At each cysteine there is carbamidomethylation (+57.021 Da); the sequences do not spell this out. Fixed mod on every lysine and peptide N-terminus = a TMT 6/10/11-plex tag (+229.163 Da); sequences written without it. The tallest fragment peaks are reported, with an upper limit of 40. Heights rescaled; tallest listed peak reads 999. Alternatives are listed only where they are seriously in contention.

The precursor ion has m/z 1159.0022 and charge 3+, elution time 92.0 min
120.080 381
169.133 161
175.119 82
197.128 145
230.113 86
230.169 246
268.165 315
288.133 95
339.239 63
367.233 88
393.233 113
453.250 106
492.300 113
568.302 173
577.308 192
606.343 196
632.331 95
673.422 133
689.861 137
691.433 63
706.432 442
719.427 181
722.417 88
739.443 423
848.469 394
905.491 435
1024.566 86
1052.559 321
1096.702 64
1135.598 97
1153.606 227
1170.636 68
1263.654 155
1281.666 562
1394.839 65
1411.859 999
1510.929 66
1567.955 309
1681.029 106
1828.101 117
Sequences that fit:
1. YVNLEGFTQPVAVFLGVPFAKPPLGSLR: 99%
Modified residues: only the fixed ones | Molecular formula: C161[13C]8H262N36[15N]2O40 | Calculated mass: 3473.9845 Da | Precursor mass error: +0.1 ppm | Share of listed intensity explained: 89% | Backbone bonds with an ion: 17 of 27 | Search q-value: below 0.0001 | Taxon: Mus musculus | Observed mass: 3473.985 Da
Matched peaks: [(120.08, "imm F"), (169.13, "int(PV-CO)"), (175.12, "y1"), (197.13, "int(PV)"), (230.11, "int(TQ)"), (230.17, "whole tag"), (268.17, "int(PVA)"), (367.23, "int(PVAV)"), (393.23, "b1"), (492.30, "b2"), (606.34, "b3"), (673.42, "int(PFAK)"), (691.43, "a4"), (706.43, "y11++"), (719.43, "b4"), (722.42, "y7-NH3"), (739.44, "y7"), (848.47, "b5"), (905.49, "b6"), (1024.57, "a7"), (1052.56, "b7"), (1096.70, "y8"), (1135.60, "b8-H2O"), (1153.61, "b8"), (1263.65, "b9-H2O"), (1281.67, "b9"), (1394.84, "y11-NH3"), (1411.86, "y11"), (1510.93, "y12"), (1567.96, "y13"), (1681.03, "y14"), (1828.10, "y15")]

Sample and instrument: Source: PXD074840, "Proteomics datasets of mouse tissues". Derived from Mus musculus. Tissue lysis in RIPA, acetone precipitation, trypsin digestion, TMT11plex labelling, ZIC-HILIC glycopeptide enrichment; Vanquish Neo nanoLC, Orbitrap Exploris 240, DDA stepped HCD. Proteolysis was carried out with trypsin. Measured on Orbitrap Exploris 240 (HCD).